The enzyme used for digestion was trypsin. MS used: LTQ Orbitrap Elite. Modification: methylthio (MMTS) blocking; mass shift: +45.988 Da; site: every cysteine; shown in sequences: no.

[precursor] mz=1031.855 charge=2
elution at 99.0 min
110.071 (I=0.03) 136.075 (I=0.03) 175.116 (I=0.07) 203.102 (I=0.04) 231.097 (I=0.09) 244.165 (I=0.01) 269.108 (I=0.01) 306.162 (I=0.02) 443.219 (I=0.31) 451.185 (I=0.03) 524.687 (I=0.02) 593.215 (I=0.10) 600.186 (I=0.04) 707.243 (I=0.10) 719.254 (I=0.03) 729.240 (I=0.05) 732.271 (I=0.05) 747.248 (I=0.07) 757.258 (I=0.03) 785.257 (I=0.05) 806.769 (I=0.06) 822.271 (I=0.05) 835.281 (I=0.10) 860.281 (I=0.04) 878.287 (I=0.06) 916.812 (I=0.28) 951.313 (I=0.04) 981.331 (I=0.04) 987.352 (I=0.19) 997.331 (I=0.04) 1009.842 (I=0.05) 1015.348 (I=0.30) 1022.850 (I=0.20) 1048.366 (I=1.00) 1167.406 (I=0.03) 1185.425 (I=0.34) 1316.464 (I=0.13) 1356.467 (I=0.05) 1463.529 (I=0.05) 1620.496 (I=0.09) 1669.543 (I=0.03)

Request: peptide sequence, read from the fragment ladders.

Neutral mass 2061.695 Da (precursor m/z 1031.855, 2+).

Take water plus a proton (19.018) as the start and read the y series from the C-terminus:
y2 306.162: +287.144 = tentatively M + R, or T + W, order unknown
y3 443.219: +137.057 = H
y5 707.243: +264.024 = tentatively C(+45.99) + D, order unknown
y6 822.271: +115.028 = D
y7 951.313: +129.042 = E
y8 1048.366: +97.053 = P
y9 1185.425: +137.059 = H
y10 1316.464: +131.039 = M
y11 1463.529: +147.065 = F
y13 1669.543: +206.014 = tentatively C(+45.99) + G, order unknown
The whole peptide (MH+) lies 393.16 above the last y ion, matching a gap that this step does not resolve

b ladder from the N-terminus, baseline proton = 1.007:
b2 231.097: +230.090 = tentatively E + T, or M + V, order unknown
b4 451.185: +220.088 = tentatively G + Y, order unknown
b5 600.186: +149.001 = C(+45.99)
b6 747.248: +147.062 = F
b7 878.287: +131.039 = M
b8 1015.348: +137.061 = H
b(n) 1356.467: +341.119 = a gap that this step does not resolve
b(n) 1620.496: +264.029 = tentatively C(+45.99) + D, order unknown
The gap from the last b ion to the whole peptide (MH+, less water) is 424.20, which corresponds to a gap that this step does not resolve

Across the two ladders, b 231.097 to the complement of y 1669.543: 163.07 = Y
Across the two ladders, b 451.185 to the complement of y 1669.543: 57.02 = G

From these steps alone: [230.090 Da]YGCFMHPED[264.029 Da]H[287.144 Da].

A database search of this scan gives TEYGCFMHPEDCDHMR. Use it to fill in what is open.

Gap 230.090 -> TE (230.090)
Gap 264.029 -> C[Methylthio]D (264.024)
Gap 287.144 -> MR (287.142)
The peptide's calculated mass is 2061.697 Da.

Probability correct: 0.99
Peak labels: {"imm(H)": 110.071, "imm(Y)": 136.075, "a(2)": 203.102, "b(2)": 231.097, "int. MH": 269.108, "y(2)": 306.162, "y(3)": 443.219, "b(4)": 451.185, "y(8)^2+": 524.687, "y(9)^2+": 593.215, "b(5)": 600.186, "y(5)": 707.243, "a(6)": 719.254, "b(6)-H2O": 729.240, "y(11)^2+": 732.271, "b(6)": 747.248, "y(12)^2+": 806.769, "y(6)": 822.271, "y(13)^2+": 835.281, "b(7)-H2O": 860.281, "b(7)": 878.287, "y(14)^2+": 916.812, "y(7)": 951.313, "y(15)^2+": 981.331, "a(8)": 987.352, "b(8)-H2O": 997.331, "b(8)": 1015.348, "precursor-H2O^2+": 1022.850, "y(8)": 1048.366, "y(9)-H2O": 1167.406, "y(9)": 1185.425, "y(10)": 1316.464, "b(11)": 1356.467, "y(11)": 1463.529, "b(13)": 1620.496, "y(13)": 1669.543}